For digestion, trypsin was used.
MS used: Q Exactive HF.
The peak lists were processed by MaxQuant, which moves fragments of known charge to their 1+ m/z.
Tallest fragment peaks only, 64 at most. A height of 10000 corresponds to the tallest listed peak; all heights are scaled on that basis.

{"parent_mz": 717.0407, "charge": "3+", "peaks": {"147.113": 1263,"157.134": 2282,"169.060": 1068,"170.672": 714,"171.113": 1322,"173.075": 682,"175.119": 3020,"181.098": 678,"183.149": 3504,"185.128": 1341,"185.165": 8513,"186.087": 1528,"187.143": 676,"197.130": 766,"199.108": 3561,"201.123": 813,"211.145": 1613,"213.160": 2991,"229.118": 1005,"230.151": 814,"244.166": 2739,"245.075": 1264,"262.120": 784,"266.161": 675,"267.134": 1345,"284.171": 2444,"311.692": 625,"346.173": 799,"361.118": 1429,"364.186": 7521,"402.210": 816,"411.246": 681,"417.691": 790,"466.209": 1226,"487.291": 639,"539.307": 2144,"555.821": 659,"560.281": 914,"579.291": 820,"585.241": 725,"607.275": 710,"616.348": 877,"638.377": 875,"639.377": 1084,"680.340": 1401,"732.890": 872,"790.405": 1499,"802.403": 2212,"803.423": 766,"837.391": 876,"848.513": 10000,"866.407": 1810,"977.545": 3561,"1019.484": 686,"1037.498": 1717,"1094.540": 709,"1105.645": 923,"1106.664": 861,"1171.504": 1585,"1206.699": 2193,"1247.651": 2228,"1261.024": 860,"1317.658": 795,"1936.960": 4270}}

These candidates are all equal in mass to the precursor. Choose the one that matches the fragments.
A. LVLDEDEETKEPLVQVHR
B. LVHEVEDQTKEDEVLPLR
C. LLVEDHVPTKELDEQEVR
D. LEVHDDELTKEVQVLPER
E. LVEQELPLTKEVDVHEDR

A, peptide LVLDEDEETKEPLVQVHR.

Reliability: very high, 99%
Assigned peaks: 848.513 [y(7)+]; 185.165 [a(2)+]; 1936.960 [y(16)+]; 977.545 [y(8)+]; 175.119 [y(1)+]; 213.160 [b(2)+]; 1206.699 [y(10)+]; 539.307 [y(4)+]; 790.405 [y(13)++]; 1105.645 [y(9)+]; 638.377 [y(5)+]; 732.890 [y(12)++]; 411.246 [y(3)+]